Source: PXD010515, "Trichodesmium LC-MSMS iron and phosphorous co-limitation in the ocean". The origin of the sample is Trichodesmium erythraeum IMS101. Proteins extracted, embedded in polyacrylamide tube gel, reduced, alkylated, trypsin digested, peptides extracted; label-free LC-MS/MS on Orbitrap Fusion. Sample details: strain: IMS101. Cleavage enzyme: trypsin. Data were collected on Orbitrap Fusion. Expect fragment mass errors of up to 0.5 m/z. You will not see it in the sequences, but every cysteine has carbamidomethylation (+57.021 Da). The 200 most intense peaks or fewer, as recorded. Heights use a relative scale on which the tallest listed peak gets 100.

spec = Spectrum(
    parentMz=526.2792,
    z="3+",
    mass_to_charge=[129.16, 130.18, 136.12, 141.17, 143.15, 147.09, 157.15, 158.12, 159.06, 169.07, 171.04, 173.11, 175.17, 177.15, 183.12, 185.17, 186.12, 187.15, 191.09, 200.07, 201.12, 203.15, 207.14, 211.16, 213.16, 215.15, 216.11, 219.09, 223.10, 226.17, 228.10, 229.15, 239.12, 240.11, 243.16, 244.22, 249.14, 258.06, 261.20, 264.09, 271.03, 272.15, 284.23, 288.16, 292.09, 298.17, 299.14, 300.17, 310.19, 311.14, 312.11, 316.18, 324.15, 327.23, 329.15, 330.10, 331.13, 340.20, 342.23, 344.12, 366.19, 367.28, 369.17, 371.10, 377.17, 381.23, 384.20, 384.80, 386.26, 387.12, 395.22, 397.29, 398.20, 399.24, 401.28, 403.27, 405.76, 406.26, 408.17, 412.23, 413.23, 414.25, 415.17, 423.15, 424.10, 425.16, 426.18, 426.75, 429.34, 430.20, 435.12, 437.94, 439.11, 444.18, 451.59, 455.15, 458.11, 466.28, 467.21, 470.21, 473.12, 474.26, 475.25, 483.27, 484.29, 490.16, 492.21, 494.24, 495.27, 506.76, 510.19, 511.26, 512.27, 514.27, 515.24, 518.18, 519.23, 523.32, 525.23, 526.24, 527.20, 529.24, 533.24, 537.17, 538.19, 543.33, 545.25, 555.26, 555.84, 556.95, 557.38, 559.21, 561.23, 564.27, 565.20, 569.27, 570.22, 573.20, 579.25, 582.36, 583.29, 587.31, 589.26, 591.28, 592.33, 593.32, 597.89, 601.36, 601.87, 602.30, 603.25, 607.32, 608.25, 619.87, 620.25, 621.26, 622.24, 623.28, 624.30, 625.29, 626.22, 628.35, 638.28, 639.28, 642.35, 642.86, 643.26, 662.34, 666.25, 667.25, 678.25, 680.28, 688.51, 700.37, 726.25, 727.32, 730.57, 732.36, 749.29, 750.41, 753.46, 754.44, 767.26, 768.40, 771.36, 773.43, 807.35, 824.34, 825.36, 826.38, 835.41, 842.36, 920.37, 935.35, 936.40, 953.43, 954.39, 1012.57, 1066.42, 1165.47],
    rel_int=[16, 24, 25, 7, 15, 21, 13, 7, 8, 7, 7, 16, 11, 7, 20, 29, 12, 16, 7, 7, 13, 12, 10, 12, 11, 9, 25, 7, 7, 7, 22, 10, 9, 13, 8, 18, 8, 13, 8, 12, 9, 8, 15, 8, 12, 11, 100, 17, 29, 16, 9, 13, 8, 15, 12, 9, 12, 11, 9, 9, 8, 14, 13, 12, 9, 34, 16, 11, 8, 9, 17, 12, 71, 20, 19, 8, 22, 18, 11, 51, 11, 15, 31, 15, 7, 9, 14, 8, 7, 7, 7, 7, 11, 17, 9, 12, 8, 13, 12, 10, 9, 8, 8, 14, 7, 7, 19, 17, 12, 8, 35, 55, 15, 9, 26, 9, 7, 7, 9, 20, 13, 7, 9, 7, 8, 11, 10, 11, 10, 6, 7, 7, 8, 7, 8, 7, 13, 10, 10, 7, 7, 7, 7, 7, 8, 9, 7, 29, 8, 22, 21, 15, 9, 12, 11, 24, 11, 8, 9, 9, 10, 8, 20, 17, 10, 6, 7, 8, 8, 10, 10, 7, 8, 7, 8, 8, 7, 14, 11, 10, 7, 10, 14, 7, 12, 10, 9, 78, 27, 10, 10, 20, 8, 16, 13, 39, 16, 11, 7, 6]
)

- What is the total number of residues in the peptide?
  14 residues long.

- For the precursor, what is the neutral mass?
  It is 1575.816 Da, since (m/z − 1.00728) × 3 gives that value.

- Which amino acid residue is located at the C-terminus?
  Residue: lysine (K).

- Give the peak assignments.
  b3 at 299.14, y7 at 824.34, b5 at 511.26, b4 at 412.23, y8 at 953.43, y4 at 510.19, y3 at 381.23, y2 at 310.19, y7 isotope at 825.36, Y immonium at 136.12, b8^2 at 405.76, b2 at 228.10, y1 at 147.09, y5 at 638.28, y4-18 at 492.21, b4-17 at 395.22, b5-17 at 494.24, y8 isotope at 954.39, b5 isotope at 512.27, b6-17 at 607.32, y6 at 767.26, y13^2 at 732.36, y5-18 at 620.25, y6-18 at 749.29, b4 isotope at 413.23, b9^2 at 470.21, b6 at 624.30, b7^2 at 377.17, y3^2 at 191.09, b7 at 753.46, y10^2 at 583.29, a2 at 200.07, y6 isotope at 768.40, y9 at 1066.42, y10 at 1165.47

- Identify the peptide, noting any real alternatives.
  INAIVIEGEQEAYK
Match confidence: near certain

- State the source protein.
  Aldehyde decarbonylase (Tery_2280, Q112R8), residues 44 to 57.